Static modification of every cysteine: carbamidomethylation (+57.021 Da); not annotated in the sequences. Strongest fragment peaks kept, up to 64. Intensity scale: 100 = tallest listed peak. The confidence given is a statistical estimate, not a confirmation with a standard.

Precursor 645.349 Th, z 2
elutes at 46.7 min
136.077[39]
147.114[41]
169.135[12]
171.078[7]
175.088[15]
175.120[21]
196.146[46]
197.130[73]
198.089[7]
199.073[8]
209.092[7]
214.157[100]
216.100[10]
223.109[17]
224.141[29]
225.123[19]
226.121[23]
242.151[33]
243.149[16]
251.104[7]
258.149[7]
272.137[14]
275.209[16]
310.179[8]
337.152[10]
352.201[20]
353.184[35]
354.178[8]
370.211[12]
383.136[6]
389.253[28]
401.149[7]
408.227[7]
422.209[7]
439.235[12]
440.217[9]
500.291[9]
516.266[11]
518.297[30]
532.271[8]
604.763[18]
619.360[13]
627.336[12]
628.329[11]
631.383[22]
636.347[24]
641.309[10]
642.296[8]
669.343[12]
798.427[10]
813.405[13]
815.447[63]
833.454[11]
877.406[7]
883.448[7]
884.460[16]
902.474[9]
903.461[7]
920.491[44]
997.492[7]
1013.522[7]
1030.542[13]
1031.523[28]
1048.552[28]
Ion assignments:
147.114  y1 +K
275.209  y2 +K
389.253  y3 +N
518.297  y4 +E
631.383  y5 +I
833.454  y6 +W(ox)
920.491  y7 +S
1048.552  y8 +Q
242.151  b2 +QI
370.211  b3 +Q
500.291  y4-H2O
815.447  y6-H2O
408.227  y6-H2O++
902.474  y7-H2O
903.461  y7-NH3
1030.542  y8-H2O
1031.523  y8-NH3
516.266  y8-NH3++
224.141  b2-H2O
225.123  b2-NH3
352.201  b3-H2O
353.184  b3-NH3
439.235  b4-H2O
440.217  b4-NH3
641.309  b5-H2O
642.296  b5-NH3
214.157  a2
636.347  parent-H2O++
198.089  int QS-H2O
216.100  int QS
243.149  int NK
Possible peptides:
#1 QIQSW(ox)IENKK [highly likely]
Mods: oxidation on W5
Calculated monoisotopic mass: 1288.6776 Da
Explained intensity: 60%
Bond coverage: 8 of 9
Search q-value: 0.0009
Measured neutral mass: 1288.683 Da
Order not fixed by the main ion series: Q1-I2

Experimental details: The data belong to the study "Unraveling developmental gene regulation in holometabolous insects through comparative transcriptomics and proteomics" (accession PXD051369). Sample species: Bombyx mori. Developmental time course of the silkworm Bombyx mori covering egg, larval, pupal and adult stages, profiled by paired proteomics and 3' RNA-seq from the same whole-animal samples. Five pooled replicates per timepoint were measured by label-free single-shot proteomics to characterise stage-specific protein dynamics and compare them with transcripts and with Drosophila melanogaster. Sample conditions: material: whole animal; time: egg, freshly laid (white); stage: egg. Proteolysis: trypsin. The peptide ions were fragmented by HCD; the mass spectrometer was Orbitrap Exploris 480.